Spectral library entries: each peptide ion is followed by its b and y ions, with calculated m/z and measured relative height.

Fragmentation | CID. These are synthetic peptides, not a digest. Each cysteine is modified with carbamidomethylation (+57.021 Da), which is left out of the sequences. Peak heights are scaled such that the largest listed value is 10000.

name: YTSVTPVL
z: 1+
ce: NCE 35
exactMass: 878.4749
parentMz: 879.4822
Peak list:
- 265.1183; 667 = b2+
- 328.2231; 9468 = y3+
- 429.2708; 7334 = y4+
- 451.2187; 133 = b4+
- 528.3392; 800 = y5+
- 552.2664; 10000 = b5+
- 615.3712; 1466 = y6+
- 649.3192; 800 = b6+
- 748.3876; 9199 = b7+
END

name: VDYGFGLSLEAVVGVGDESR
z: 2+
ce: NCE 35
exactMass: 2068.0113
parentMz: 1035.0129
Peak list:
- 391.1936; 800 = y3+
- 435.1874; 100 = b4+
- 506.2205; 600 = y4+
- 559.2778; 100 = y11++
- 563.2420; 5298 = y5+
- 582.2559; 400 = b5+
- 615.8199; 100 = y12++
- 639.2773; 300 = b6+
- 659.3359; 200 = y13++
- 662.3104; 1400 = y6+
- 715.8779; 100 = y14++
- 719.3318; 10000 = y7+
- 744.3887; 300 = y15++
- 752.3614; 1300 = b7+
- 817.9229; 400 = y16++
- 818.4003; 6299 = y8+
- 839.3934; 500 = b8+
- 846.4336; 300 = y17++
- 917.4687; 2800 = y9+
- 927.9653; 700 = y18++
- 952.4775; 700 = b9+
- 985.4787; 400 = y19++
- 988.5058; 3000 = y10+
- 1081.5200; 900 = b10+
- 1117.5483; 2900 = y11+
- 1152.5571; 1300 = b11+
- 1230.6324; 1500 = y12+
- 1251.6256; 2500 = b12+
- 1317.6644; 3401 = y13+
- 1350.6940; 2900 = b13+
- 1407.7155; 800 = b14+
- 1430.7485; 600 = y14+
- 1487.7700; 1300 = y15+
- 1506.7838; 2300 = b15+
- 1563.8053; 400 = b16+
- 1678.8323; 200 = b17+
- 1691.8599; 100 = y17+
- 1894.9069; 200 = b19+
END

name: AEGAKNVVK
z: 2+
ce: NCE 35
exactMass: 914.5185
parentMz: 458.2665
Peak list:
- 147.1128; 1300 = y1+
- 201.0870; 1300 = b2+
- 246.1812; 600 = y2+
- 258.1085; 600 = b3+
- 329.1456; 400 = b4+
- 329.7159; 200 = y6++
- 335.6796; 200 = b7++
- 358.2267; 10000 = y7++
- 422.7480; 1899 = y8++
- 571.2834; 300 = b6+
- 587.3875; 1400 = y5+
- 658.4246; 500 = y6+
- 670.3519; 1899 = b7+
- 715.4461; 4800 = y7+
- 769.4203; 3301 = b8+
END

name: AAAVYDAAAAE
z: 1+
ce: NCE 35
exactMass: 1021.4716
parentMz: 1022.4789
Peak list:
- 547.2358; 300 = y6+
- 591.2773; 600 = b6+
- 662.3144; 1200 = b7+
- 710.2991; 200 = y7+
- 733.3515; 3799 = b8+
- 804.3887; 7998 = b9+
- 809.3676; 100 = y8+
- 875.4258; 10000 = b10+
- 951.4418; 700 = y10+
END

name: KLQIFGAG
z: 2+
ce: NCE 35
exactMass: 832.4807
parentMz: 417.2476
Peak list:
- 147.0764; 500 = y2+
- 204.0979; 1200 = y3+
- 242.1863; 500 = b2+
- 344.2130; 500 = b6++
- 351.1663; 5898 = y4+
- 370.2449; 3401 = b3+
- 379.7316; 10000 = b7++
- 464.2504; 4299 = y5+
- 483.3289; 7300 = b4+
- 592.3090; 900 = y6+
- 630.3973; 3601 = b5+
- 687.4188; 2600 = b6+
- 758.4559; 1700 = b7+
END